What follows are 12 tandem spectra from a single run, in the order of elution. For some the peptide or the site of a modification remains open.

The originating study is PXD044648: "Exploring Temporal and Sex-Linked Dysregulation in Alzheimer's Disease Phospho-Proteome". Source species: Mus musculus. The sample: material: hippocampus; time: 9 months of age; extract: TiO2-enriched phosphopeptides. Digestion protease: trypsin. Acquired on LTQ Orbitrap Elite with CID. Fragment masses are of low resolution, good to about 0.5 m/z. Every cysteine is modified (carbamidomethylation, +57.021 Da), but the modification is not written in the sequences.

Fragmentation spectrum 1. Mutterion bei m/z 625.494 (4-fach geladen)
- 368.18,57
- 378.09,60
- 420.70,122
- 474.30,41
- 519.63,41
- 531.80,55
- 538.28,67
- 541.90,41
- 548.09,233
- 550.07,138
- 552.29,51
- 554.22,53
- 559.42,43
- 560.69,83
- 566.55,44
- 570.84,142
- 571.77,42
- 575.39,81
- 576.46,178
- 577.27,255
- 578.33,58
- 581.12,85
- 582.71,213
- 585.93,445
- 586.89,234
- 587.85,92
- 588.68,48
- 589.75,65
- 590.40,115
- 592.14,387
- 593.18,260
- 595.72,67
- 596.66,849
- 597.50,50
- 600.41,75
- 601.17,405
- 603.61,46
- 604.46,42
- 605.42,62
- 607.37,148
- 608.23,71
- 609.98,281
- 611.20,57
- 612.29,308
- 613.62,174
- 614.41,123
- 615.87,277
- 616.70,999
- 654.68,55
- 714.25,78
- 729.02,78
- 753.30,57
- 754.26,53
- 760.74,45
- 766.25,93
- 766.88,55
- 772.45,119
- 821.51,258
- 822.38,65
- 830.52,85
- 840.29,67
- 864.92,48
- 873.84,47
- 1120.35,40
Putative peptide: SPTSDHVN(+0.98)GHCTSPT(+79.97)SQSCSSGK [speculative, 15%]; alternatively S(+79.97)PTSDHVNGHCTSPTSQSCSSGK picked at isotope +1 [speculative, 15%]; alternatively SPTSDHVNGHCTS(+79.97)PTSQSCSSGK picked at isotope +1 [speculative, 10%]
Measured neutral mass: 2497.947 Da
Fragment annotation, taking the likeliest candidate:
378.09,y4
538.28,y5
601.17,p-H3PO4++++
607.37,b6-H2O or y6-H2O
772.45,y21+++
821.51,b15-H2O++ or b8-H2O
830.52,b15++
840.29,y8
873.84,b16++

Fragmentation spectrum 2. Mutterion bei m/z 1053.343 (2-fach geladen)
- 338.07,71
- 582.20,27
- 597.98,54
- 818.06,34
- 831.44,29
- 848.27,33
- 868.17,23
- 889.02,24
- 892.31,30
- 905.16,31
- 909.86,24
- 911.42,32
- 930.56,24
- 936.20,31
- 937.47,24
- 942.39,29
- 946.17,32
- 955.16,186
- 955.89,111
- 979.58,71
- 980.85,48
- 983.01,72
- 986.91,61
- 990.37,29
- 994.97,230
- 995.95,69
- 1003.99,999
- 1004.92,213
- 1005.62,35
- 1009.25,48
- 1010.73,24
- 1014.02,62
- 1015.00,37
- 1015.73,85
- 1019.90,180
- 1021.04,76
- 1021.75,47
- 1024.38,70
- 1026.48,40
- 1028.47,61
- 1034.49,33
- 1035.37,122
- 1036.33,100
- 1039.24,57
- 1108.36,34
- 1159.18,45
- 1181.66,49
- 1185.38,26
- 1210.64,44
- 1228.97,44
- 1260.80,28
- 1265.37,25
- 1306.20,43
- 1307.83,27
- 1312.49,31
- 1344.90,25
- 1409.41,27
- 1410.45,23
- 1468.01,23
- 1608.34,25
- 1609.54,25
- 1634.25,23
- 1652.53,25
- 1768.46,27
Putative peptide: FHDS(+79.97)EGDDTEET(+79.97)EDYR picked at isotope +1 [good, 85%]; alternatively FHDS(+79.97)EGDDT(+79.97)EETEDYR picked at isotope +1 [speculative, 10%]
Taxon: Mus musculus; Measured neutral mass: 2104.671 Da (M+1 peak)
Fragment annotation, taking the likeliest candidate:
338.07,y2
582.20,y4
597.98,b5-H3PO4
868.17,b7
892.31,y6
955.16,a8
983.01,b8
1003.99,p-H3PO4++
1024.38,y8-H3PO4
1409.41,y11
1410.45,y11 13C
1634.25,b13-H2O

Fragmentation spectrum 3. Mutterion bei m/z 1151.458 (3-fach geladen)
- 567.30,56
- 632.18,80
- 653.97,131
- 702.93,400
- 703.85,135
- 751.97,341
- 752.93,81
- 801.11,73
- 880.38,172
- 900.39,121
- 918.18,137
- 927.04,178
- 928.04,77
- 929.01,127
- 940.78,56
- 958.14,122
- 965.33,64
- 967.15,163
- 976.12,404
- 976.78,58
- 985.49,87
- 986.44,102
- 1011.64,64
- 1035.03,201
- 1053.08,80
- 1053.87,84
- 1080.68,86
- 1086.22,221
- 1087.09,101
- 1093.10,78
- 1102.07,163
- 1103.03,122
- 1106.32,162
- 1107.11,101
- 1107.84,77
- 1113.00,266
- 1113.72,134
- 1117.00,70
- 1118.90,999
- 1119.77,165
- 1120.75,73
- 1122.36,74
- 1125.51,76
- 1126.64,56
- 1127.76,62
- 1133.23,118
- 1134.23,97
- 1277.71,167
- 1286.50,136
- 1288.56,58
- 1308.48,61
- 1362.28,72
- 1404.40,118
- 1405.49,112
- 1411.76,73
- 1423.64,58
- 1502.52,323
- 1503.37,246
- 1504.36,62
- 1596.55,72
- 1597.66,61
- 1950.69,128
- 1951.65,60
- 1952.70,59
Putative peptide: SSTEARPGTSTAGT(+79.97)PDGPEAPPGPDAS(+79.97)PDAS(+79.97)FGK [speculative, 20%]; alternatively SSTEARPGTS(+79.97)TAGTPDGPEAPPGPDAS(+79.97)PDAS(+79.97)FGK [speculative, 20%]; alternatively SS(+79.97)TEARPGTSTAGTPDGPEAPPGPDAS(+79.97)PDAS(+79.97)FGK [speculative, 10%]; alternatively SSTEARPGT(+79.97)STAGTPDGPEAPPGPDAS(+79.97)PDAS(+79.97)FGK [speculative, 10%]
Measured neutral mass: 3451.352 Da
Fragment annotation, taking the likeliest candidate:
632.18,b6
702.93,y14-H3PO4++ or y13++
751.97,y14++
801.11,y7
900.39,y17++
927.04,b20-H3PO4++
929.01,y18++
940.78,b19++
976.12,b20++
986.44,y19++
1035.03,y20++
1118.90,p-H3PO4+++
1122.36,y33+++
1125.51,y21++
1277.71,b27-H3PO4++
1286.50,b14-H3PO4
1308.48,y12
1404.40,y14-H3PO4
1423.64,b29-H2O++
1502.52,y14
1503.37,y14 13C
1596.55,b16
1597.66,b16 13C
1950.69,b20
1951.65,b20 13C

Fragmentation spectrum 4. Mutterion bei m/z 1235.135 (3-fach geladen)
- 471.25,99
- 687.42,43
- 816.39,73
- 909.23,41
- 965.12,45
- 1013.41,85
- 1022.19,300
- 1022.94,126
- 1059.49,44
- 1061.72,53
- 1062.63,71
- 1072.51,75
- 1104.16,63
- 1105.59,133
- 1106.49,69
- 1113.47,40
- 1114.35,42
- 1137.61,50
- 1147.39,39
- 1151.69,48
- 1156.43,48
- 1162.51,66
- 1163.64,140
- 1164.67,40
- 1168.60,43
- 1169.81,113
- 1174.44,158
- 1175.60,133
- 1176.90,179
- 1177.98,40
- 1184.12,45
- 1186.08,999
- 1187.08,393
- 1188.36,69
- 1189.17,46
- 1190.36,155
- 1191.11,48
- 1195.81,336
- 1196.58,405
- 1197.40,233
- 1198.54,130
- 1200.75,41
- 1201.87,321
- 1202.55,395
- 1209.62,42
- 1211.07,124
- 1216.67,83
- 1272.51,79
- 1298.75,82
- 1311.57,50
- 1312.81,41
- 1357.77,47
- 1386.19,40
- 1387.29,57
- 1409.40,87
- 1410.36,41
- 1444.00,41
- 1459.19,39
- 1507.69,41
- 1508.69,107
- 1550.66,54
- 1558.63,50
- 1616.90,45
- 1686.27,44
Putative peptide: EADEEDS(+79.97)DEETS(+79.97)YPERSEQEEELESEPGVAK picked at isotope +1 [speculative, 30%]; alternatively EADEEDSDEETS(+79.97)YPERS(+79.97)EQEEELESEPGVAK picked at isotope +1 [speculative, 15%]; alternatively EADEEDSDEETS(+79.97)Y(+79.97)PERSEQEEELESEPGVAK picked at isotope +1 [speculative, 15%]; alternatively EADEEDS(+79.97)DEET(+79.97)SYPERSEQEEELESEPGVAK picked at isotope +1 [speculative, 15%]
Measured neutral mass: 3702.383 Da (M+1 peak)
Fragment annotation, taking the likeliest candidate:
471.25,y5
687.42,y7
816.39,y8
909.23,y16++
1022.19,y18++ or b16++
1202.55,p-H3PO4+++
1209.62,b20-H3PO4++
1298.75,y12-H2O
1444.00,b23++
1507.69,y25++
1508.69,b24++
1616.90,b26++

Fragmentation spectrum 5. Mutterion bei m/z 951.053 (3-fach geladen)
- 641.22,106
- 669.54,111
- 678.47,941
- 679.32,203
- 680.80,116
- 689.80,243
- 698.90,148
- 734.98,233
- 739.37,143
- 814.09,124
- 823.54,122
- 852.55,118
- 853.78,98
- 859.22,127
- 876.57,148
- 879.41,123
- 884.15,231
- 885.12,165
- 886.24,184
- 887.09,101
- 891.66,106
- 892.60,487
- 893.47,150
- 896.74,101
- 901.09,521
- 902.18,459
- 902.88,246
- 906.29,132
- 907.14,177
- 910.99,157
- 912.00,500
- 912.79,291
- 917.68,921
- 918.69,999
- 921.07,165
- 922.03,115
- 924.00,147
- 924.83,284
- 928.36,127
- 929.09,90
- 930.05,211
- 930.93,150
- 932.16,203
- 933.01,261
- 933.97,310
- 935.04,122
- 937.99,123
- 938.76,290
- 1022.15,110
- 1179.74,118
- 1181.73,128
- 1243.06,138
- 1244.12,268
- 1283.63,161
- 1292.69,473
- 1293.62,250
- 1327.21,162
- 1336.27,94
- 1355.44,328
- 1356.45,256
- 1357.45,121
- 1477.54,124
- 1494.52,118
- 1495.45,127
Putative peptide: unidentified
Measured neutral mass: 2850.137 Da

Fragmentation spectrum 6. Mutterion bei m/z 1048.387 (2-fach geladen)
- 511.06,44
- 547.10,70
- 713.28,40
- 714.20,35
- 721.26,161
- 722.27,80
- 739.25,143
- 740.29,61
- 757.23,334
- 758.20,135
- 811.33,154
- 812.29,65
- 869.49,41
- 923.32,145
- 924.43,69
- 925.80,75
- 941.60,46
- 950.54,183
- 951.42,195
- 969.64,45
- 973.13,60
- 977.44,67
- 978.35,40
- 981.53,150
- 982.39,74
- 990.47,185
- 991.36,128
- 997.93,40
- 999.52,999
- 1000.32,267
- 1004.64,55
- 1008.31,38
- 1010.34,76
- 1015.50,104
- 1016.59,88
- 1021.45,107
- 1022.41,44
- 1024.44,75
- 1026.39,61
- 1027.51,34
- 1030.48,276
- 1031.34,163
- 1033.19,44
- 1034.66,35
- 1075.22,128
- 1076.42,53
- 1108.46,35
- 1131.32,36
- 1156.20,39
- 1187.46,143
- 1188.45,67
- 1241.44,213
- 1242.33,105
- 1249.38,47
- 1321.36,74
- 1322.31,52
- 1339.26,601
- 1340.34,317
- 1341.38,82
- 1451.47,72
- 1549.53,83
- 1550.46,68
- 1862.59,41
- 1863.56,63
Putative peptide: MGPSSSPIPS(+79.97)PS(+79.97)PS(+79.97)PTDSK [fair, 75%]; alternatively MGPSSSPIPS(+79.97)PS(+79.97)PSPTDS(+79.97)K [speculative, 10%]; alternatively MGPSSSPIPS(+79.97)PS(+79.97)PSPT(+79.97)DSK [speculative, 10%]
Taxon: Mus musculus; Measured neutral mass: 2094.759 Da
Fragment annotation, taking the likeliest candidate:
713.28,y7-H3PO4
739.25,b8-H2O
740.29,b8-H2O 13C
757.23,b8
758.20,b8 13C
811.33,y7
812.29,y7 13C
923.32,b10-H3PO4
924.43,b10-H3PO4 13C
977.44,y9-H3PO4
999.52,p-H3PO4++
1021.45,b10
1022.41,b10 13C
1075.22,y9
1187.46,b12-H3PO4
1188.45,b12-H3PO4 13C
1241.44,y11-H3PO4
1321.36,y11-H2O
1339.26,y11
1340.34,y11 13C
1549.53,y13 or b14
1862.59,b17

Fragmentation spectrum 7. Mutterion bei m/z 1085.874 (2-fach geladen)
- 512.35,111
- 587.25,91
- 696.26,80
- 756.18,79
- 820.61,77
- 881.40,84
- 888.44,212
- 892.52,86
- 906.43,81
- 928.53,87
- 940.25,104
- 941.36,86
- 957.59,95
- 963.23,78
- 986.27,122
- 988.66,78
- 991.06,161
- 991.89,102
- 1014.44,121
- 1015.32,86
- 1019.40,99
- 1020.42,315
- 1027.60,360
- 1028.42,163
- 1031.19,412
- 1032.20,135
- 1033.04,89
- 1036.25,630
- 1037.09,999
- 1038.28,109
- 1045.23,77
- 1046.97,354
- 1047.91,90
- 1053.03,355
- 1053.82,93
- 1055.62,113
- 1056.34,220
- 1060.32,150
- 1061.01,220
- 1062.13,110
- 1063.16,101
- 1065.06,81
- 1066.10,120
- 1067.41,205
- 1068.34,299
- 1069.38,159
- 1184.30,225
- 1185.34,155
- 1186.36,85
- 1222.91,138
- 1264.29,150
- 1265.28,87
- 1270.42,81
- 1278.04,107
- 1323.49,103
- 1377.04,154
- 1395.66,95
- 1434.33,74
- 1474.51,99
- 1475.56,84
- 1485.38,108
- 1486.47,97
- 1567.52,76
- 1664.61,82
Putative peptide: YAALS(+79.97)VDGEDEDEGDDCTE picked at isotope +1 [tentative, 55%]
Measured neutral mass: 2169.733 Da (M+1 peak)
Fragment annotation:
587.25,b6-H3PO4
696.26,y6
888.44,b9-H3PO4
940.25,y8
986.27,b9
1036.25,p-H3PO4++
1184.30,y10
1185.34,y10 13C
1474.51,b13
1475.56,b13 13C
1485.38,y13
1486.47,y13 13C
1567.52,y14-NH3

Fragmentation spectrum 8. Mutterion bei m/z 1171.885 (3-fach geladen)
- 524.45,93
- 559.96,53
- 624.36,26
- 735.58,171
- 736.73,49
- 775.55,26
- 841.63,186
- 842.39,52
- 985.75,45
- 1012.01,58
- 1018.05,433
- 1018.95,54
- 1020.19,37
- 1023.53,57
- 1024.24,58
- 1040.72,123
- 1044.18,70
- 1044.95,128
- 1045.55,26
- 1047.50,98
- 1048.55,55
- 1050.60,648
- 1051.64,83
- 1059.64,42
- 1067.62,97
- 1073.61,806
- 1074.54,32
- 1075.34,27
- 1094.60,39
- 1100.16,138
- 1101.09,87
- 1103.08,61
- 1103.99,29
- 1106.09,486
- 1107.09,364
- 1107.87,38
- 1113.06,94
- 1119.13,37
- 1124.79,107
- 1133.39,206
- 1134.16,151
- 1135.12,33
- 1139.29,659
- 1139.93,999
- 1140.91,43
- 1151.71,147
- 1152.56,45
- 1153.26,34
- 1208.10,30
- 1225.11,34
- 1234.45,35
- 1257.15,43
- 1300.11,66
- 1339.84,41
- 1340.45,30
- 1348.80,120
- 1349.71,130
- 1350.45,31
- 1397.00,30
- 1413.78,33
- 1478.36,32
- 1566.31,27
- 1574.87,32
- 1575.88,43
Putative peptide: no peptide assigned
Measured neutral mass: 3512.633 Da

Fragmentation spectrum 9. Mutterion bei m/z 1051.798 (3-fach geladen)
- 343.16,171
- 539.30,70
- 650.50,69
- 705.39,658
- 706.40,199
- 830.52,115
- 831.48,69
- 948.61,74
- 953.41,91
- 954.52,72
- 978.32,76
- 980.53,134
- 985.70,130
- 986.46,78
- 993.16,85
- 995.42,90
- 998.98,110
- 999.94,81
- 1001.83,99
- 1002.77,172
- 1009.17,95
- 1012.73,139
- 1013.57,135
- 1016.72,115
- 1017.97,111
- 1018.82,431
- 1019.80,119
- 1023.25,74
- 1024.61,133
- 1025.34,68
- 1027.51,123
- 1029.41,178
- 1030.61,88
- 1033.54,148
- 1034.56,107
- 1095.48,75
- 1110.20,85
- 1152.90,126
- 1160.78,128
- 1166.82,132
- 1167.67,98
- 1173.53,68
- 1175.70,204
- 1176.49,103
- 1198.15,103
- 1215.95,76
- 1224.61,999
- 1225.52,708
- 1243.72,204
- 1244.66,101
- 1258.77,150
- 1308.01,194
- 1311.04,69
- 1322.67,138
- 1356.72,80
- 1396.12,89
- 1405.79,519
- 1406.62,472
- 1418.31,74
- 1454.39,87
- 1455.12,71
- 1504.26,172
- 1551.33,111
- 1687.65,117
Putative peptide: VQPPSPVPPGAEAS(+79.97)DSS(+79.97)DDESLYQPVPVK picked at isotope +1 [speculative, 30%]; alternatively VQPPSPVPPGAEAS(+79.97)DS(+79.97)SDDESLYQPVPVK picked at isotope +1 [speculative, 30%]; alternatively VQPPSPVPPGAEASDS(+79.97)S(+79.97)DDESLYQPVPVK picked at isotope +1 [speculative, 10%]; alternatively VQPPSPVPPGAEAS(+79.97)DSSDDES(+79.97)LYQPVPVK picked at isotope +1 [speculative, 10%]
Taxon: Mus musculus; Measured neutral mass: 3152.372 Da (M+1 peak)
Fragment annotation, taking the likeliest candidate:
343.16,y3
539.30,y5
650.50,y6-NH3
705.39,b7
830.52,y7
831.48,y7 13C
948.61,b19-H3PO4++
998.98,y17++
1018.82,p-H3PO4+++
1027.51,b11
1152.90,b22-H2O++
1175.70,y22-H3PO4++ or y21++
1224.61,y22++
1243.72,b23++
1258.77,b24-H3PO4++
1308.01,b24++
1322.67,y24++
1405.79,b26++
1454.39,b27++ or y27-H2O++

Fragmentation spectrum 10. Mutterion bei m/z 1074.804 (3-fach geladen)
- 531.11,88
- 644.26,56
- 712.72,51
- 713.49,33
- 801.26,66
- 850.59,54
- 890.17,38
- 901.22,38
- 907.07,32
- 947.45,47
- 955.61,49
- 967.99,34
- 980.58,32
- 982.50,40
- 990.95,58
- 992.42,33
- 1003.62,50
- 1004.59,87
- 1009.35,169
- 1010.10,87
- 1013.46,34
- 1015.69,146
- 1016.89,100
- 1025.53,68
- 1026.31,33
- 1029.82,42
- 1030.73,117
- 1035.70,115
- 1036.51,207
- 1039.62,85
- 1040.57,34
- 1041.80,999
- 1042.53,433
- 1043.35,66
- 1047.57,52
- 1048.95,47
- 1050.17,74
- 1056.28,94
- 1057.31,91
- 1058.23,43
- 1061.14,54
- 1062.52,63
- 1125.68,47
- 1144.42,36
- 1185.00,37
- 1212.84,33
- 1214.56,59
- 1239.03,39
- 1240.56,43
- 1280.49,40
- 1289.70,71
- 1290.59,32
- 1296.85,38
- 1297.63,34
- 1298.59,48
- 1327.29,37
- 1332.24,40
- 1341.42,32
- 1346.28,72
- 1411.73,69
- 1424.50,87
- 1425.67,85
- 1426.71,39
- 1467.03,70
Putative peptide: SVVNS(+79.97)PHHSTQS(+79.97)DTCPLAQEEILEINR picked at isotope +1 [speculative, 30%]; alternatively SVVNS(+79.97)PHHS(+79.97)TQSDTCPLAQEEILEINR picked at isotope +1 [speculative, 15%]; alternatively SVVNS(+79.97)PHHSTQSDT(+79.97)CPLAQEEILEINR picked at isotope +1 [speculative, 15%]; alternatively SVVNS(+79.97)PHHST(+79.97)QSDTCPLAQEEILEINR picked at isotope +1 [speculative, 10%]
Measured neutral mass: 3221.390 Da (M+1 peak)
Fragment annotation, taking the likeliest candidate:
531.11,y4
644.26,y5
801.26,b7
850.59,b15-H3PO4++
955.61,b17-H3PO4++
990.95,b18-H3PO4++
1004.59,b17++
1015.69,y8
1016.89,y8 13C
1025.53,b9
1030.73,b18-H2O++
1041.80,p-H3PO4+++
1050.17,y18-H3PO4++
1214.56,y10
1240.56,b22-H3PO4++
1289.70,b22++
1411.73,y23++
1424.50,y12
1425.67,y12 13C
1467.03,b25++

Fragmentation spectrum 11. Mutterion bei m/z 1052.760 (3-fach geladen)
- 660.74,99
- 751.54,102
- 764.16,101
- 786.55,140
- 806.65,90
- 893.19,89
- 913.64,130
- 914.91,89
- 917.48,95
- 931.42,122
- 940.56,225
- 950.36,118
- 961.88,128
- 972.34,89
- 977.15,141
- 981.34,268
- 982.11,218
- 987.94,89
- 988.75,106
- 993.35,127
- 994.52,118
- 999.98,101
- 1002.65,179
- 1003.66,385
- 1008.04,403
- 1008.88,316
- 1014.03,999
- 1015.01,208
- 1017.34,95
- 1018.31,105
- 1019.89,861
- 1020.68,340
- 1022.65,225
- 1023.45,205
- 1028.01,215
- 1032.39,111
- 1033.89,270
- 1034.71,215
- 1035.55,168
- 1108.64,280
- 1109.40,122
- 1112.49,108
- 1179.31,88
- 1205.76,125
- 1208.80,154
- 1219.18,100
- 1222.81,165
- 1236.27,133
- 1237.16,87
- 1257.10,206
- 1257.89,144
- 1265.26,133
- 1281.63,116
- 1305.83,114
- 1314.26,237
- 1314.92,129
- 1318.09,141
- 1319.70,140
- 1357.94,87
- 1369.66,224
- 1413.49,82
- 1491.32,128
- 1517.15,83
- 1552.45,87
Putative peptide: ESLAQGPDAATADELS(+79.97)SLGS(+79.97)DSEANGFAER picked at isotope +1 [speculative, 15%]; alternatively ESLAQGPDAATADELS(+79.97)SLGSDS(+79.97)EANGFAER picked at isotope +1 [speculative, 15%]; alternatively ESLAQGPDAATADELSS(+79.97)LGS(+79.97)DSEANGFAER picked at isotope +1 [speculative, 15%]; alternatively ESLAQGPDAATADELSS(+79.97)LGSDS(+79.97)EANGFAER picked at isotope +1 [speculative, 10%]
Measured neutral mass: 3155.258 Da (M+1 peak)
Fragment annotation, taking the likeliest candidate:
940.56,b10
1019.89,p-H3PO4+++
1022.65,y18++
1108.64,y20++
1112.49,b12
1265.26,y25-H3PO4++
1314.26,y25++
1413.49,y27++
1491.32,b29++

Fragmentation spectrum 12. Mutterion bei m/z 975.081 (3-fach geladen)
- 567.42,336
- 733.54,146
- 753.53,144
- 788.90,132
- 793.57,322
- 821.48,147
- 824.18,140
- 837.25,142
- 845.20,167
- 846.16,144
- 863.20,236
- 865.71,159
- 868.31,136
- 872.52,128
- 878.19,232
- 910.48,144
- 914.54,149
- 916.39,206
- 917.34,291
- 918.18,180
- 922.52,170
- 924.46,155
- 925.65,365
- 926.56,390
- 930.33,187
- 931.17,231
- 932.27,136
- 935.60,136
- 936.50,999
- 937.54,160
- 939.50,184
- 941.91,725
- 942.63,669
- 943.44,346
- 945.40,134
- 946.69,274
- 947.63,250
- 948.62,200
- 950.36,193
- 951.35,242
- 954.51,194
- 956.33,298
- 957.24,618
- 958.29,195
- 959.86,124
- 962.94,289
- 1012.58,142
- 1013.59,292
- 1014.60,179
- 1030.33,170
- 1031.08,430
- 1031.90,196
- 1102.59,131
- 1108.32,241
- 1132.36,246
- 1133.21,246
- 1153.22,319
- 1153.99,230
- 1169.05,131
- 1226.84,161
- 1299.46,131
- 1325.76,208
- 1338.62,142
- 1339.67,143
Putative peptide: not identified
Measured neutral mass: 2922.221 Da